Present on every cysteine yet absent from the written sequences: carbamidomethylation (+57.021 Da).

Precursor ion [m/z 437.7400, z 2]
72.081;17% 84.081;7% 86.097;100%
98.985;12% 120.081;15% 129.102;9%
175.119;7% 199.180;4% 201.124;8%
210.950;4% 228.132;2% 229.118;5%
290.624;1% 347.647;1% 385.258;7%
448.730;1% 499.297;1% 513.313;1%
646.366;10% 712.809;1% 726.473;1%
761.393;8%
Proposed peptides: {"IDFNPLR": "90%"}
PTMs: none; Calculated monoisotopic mass: 873.4709 Da; Intensity explained: 72%; Backbone bonds with an ion: 5 of 6; Taxon: Caenorhabditis elegans; Residues whose order the peaks leave open: P5-L6
Peak annotations: {"y1": 175.119, "y3": 385.258, "y4": 499.297, "y5": 646.366, "y6": 761.393, "b2": 229.118, "a2": 201.124, "immonium L/I": 86.097, "immonium F": 120.081}

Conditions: Sample from Caenorhabditis elegans. Conditions of this sample: material: whole worms; extract: tryptic digest of worm lysate. Digestion enzyme: trypsin. The measurements were made on Q Exactive.